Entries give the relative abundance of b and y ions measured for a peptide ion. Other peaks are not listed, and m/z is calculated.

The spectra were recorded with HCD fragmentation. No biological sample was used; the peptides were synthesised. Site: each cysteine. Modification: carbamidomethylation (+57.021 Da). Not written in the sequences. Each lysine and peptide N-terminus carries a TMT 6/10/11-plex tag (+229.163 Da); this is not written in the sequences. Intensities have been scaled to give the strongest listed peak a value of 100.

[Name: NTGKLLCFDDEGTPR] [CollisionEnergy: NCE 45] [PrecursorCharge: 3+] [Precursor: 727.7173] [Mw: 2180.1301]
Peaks
#1 175.119=67 = y1
#2 272.172=61 = y2
#3 344.213=50 = b1
#4 373.219=4 = y3
#5 430.241=43 = y4
#6 430.274=23 = b4^2+
#7 445.261=19 = b2
#8 486.816=41 = b5^2+
#9 502.282=21 = b3
#10 543.358=26 = b6^2+
#11 559.283=100 = y5
#12 623.373=14 = b7^2+
#13 674.310=56 = y6
#14 696.907=3 = b8^2+
#15 754.421=10 = b9^2+
#16 789.337=9 = y7
#17 811.934=19 = b10^2+
#18 859.540=7 = b4
#19 936.406=10 = y8
#20 972.624=6 = b5
#21 1096.436=11 = y9
#22 1209.521=9 = y10
#23 1322.604=6 = y11

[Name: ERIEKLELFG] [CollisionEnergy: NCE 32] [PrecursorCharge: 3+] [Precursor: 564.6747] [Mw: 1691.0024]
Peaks
#1 223.108=100 = y2
#2 678.916=100 = b7^2+
#3 735.458=50 = b8^2+

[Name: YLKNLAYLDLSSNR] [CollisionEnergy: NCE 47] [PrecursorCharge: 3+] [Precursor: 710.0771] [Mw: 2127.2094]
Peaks
#1 175.119=69 = y1
#2 289.162=9 = y2
#3 376.194=8 = y3
#4 393.234=66 = b1
#5 432.291=19 = b3^2+
#6 463.226=19 = y4
#7 489.313=66 = b4^2+
#8 506.318=28 = b2
#9 545.855=45 = b5^2+
#10 576.310=100 = y5
#11 581.373=42 = b6^2+
#12 662.905=10 = b7^2+
#13 691.337=11 = y6
#14 776.961=14 = b9^2+
#15 804.421=7 = y7
#16 868.499=2 = y13^2+
#17 967.484=6 = y8
#18 977.618=5 = b4
#19 1038.521=6 = y9
#20 1151.605=2 = y10
#21 1265.648=3 = y11

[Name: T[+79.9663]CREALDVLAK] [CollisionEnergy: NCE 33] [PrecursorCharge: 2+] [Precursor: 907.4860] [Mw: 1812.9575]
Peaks
#1 376.276=54 = y1
#2 411.184=8 = b1
#3 447.313=34 = y2
#4 560.397=20 = y3
#5 578.257=3 = b7^2+
#6 622.382=7 = y9^2+
#7 659.465=100 = y4
#8 702.398=72 = y10^2+
#9 727.316=2 = b3
#10 774.492=13 = y5
#11 887.576=4 = y6
#12 958.613=9 = y7
#13 1087.656=7 = y8
#14 1155.507=4 = b7
#15 1403.788=2 = y10

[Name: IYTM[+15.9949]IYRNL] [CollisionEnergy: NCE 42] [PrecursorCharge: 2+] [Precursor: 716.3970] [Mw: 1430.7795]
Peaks
#1 132.102=3 = y1
#2 246.145=11 = y2
#3 343.254=100 = b1
#4 402.246=14 = y3
#5 506.318=43 = b2
#6 565.309=19 = y4
#7 593.828=2 = b7^2+
#8 607.365=69 = b3
#9 678.393=15 = y5
#10 754.401=24 = b4
#11 867.485=8 = b5
#12 1089.540=2 = y8

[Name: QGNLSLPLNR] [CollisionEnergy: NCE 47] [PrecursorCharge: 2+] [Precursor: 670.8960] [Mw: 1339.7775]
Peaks
#1 175.119=75 = y1
#2 289.162=12 = y2
#3 358.229=38 = b1
#4 415.250=23 = b2
#5 499.299=36 = y4
#6 529.293=100 = b3
#7 612.383=10 = y5
#8 642.377=53 = b4
#9 699.415=11 = y6
#10 729.409=61 = b5
#11 812.499=4 = y7
#12 842.493=10 = b6
#13 983.563=7 = y9

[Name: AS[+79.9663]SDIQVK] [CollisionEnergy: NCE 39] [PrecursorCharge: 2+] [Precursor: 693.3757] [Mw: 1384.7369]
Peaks
#1 301.207=50 = b1
#2 376.276=100 = y1
#3 468.206=4 = b2
#4 475.344=42 = y2
#5 603.403=30 = y3
#6 670.265=14 = b4
#7 716.487=46 = y4
#8 783.349=5 = b5
#9 911.407=6 = b6
#10 918.546=14 = y6

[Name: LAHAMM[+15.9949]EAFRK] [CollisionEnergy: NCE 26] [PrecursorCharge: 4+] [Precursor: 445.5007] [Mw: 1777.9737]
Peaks
#1 276.179=100 = b3^2+
#2 311.697=44 = b4^2+
#3 343.254=6 = b1
#4 375.745=16 = y4^2+
#5 376.276=4 = y1
#6 377.218=7 = b5^2+
#7 386.538=6 = y7^3+
#8 410.217=8 = y8^3+
#9 414.291=65 = b2
#10 440.266=13 = y5^2+
#11 450.735=6 = b6^2+
#12 455.904=9 = y9^3+
#13 468.576=2 = b10^3+
#14 479.583=2 = y10^3+
#15 513.784=40 = y6^2+
#16 515.257=9 = b7^2+
#17 550.775=4 = b8^2+
#18 551.350=24 = b3
#19 579.304=57 = y7^2+
#20 614.823=72 = y8^2+
#21 622.387=5 = b4
#22 683.352=1 = y9^2+

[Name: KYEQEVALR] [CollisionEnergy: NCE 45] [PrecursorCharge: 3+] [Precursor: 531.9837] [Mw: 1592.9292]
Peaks
#1 175.119=87 = y1
#2 288.203=7 = y2
#3 294.218=14 = b1^2+
#4 359.240=13 = y3
#5 375.749=8 = b2^2+
#6 440.271=38 = b3^2+
#7 458.309=27 = y4
#8 504.300=48 = b4^2+
#9 568.821=100 = b5^2+
#10 587.351=10 = y5
#11 587.428=3 = b1
#12 618.355=16 = b6^2+
#13 653.874=6 = b7^2+
#14 710.416=2 = b8^2+
#15 715.410=18 = y6
#16 844.452=9 = y7
#17 1007.516=19 = y8
#18 1136.635=5 = b5

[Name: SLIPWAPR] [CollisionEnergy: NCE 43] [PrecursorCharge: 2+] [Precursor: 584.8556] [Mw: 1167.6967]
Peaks
#1 175.119=19 = y1
#2 272.172=23 = y2
#3 313.674=1 = y5^2+
#4 317.202=35 = b1
#5 343.209=8 = y3
#6 430.286=76 = b2
#7 529.288=4 = y4
#8 543.370=100 = b3
#9 626.341=38 = y5
#10 640.423=4 = b4
#11 739.425=7 = y6
#12 826.502=9 = b5
#13 852.509=6 = y7
#14 897.540=4 = b6

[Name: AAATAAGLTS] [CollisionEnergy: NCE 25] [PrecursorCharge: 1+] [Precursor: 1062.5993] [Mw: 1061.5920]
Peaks
#1 301.207=11 = b1
#2 372.244=18 = b2
#3 443.282=31 = b3
#4 448.240=1 = y5
#5 544.329=41 = b4
#6 615.366=61 = b5
#7 620.325=2 = y7
#8 686.403=81 = b6
#9 691.362=1 = y8
#10 743.425=52 = b7
#11 762.399=2 = y9
#12 856.509=100 = b8
#13 957.557=64 = b9

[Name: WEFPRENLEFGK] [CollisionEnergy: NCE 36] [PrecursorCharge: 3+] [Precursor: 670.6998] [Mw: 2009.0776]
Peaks
#1 290.686=3 = y3^2+
#2 376.276=23 = y1
#3 416.250=40 = b1
#4 433.297=74 = y2
#5 473.261=20 = b5^2+
#6 537.782=9 = b6^2+
#7 545.292=69 = b2
#8 580.366=100 = y3
#9 594.804=17 = b7^2+
#10 611.343=3 = y8^2+
#11 651.346=11 = b8^2+
#12 659.869=26 = y9^2+
#13 692.361=83 = b3
#14 709.408=54 = y4
#15 715.867=34 = b9^2+
#16 733.404=66 = y10^2+
#17 789.413=14 = b4
#18 797.925=37 = y11^2+
#19 817.912=6 = b11^2+
#20 822.492=20 = y5
#21 936.535=17 = y6
#22 1065.578=11 = y7

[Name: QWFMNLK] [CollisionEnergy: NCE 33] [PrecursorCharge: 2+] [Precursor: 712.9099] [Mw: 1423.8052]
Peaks
#1 358.229=100 = b1
#2 376.276=47 = y1
#3 489.360=18 = y2
#4 544.308=37 = b2
#5 603.403=29 = y3
#6 691.377=28 = b3
#7 734.443=34 = y4
#8 822.417=14 = b4
#9 881.512=30 = y5
#10 936.460=15 = b5
#11 1049.544=11 = b6
#12 1067.591=34 = y6

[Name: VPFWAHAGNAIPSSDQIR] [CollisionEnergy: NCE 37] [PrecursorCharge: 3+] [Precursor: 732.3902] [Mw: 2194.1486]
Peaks
#1 175.119=24 = y1
#2 288.203=3 = y2
#3 329.239=59 = b1
#4 401.706=4 = y7^2+
#5 416.262=37 = y3
#6 426.291=3 = b2
#7 484.271=39 = b6^2+
#8 519.790=18 = b7^2+
#9 531.289=4 = y4
#10 548.300=17 = b8^2+
#11 573.360=33 = b3
#12 605.322=46 = b9^2+
#13 618.321=7 = y5
#14 640.841=35 = b10^2+
#15 697.383=6 = b11^2+
#16 705.353=7 = y6
#17 759.439=35 = b4
#18 802.405=100 = y7
#19 830.476=84 = b5
#20 915.489=12 = y8
#21 967.535=4 = b6
#22 986.527=8 = y9
#23 1100.569=5 = y10
#24 1157.591=15 = y11
#25 1228.628=9 = y12